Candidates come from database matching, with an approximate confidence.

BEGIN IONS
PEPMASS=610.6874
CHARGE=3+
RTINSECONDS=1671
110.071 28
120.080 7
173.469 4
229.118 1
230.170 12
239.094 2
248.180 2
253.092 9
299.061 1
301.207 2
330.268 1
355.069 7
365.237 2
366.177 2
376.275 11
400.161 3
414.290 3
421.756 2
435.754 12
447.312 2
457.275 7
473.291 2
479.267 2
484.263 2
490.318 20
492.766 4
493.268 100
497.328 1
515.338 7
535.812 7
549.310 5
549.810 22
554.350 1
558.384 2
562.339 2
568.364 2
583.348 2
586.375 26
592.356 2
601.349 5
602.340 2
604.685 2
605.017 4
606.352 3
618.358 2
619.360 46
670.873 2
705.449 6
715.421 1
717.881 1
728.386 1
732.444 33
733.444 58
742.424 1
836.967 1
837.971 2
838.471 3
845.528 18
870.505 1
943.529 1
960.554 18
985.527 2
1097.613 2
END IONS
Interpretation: [+229.1629]-AITAFHDLIENK[+229.1629]
Posterior probability: 99%
Precursor mass error: -2.7 ppm
Share of listed intensity explained: 88%
Backbone bonds with an ion: 11 of 11
Taxon: Chaetomium thermophilum
Neutral mass: 1829.040 Da
Stretches of unproven order: none
Annotation: 493.268 is b7 2+; 733.444 is b5; 619.360 is y3; 732.444 is y4; 110.071 is immonium H; 586.375 is b4; 549.810 is b8 2+; 490.318 is y2; 960.554 is y6; 845.528 is y5; 230.170 is tag ion; 435.754 is b6 2+; 376.275 is y1; 253.092 is int HD; 515.338 is b3; 120.080 is immonium F; 705.449 is a5; 601.349 is y3-H2O; 549.310 is y7 2+; 605.017 is precursor-NH3 3+; 606.352 is b9 2+; 400.161 is int FHD; 414.290 is b2; 670.873 is b10 2+; 484.263 is b7-H2O 2+; 568.364 is b4-H2O; 602.340 is y3-NH3; 301.207 is b1; 985.527 is b7; 604.685 is precursor-H2O 3+; 366.177 is int HDL; 1097.613 is y7; 473.291 is y2-NH3; 558.384 is a4; 943.529 is y6-NH3; 870.505 is b6; 497.328 is b3-H2O; 229.118 is int DL

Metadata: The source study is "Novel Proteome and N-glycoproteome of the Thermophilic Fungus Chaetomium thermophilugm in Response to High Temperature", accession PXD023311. Organism of origin: Thermochaetoides thermophila. Conditions of this sample: strain: CGMCC 3.17990; material: mycelium; medium: CCM medium; time: 3 days growth; temperature: 30, 50 and 55 °C mixed in one TMT set; fraction: 10. Proteins were subjected to digestion with trypsin. Acquisition details: instrument Q Exactive Plus, fragmentation HCD.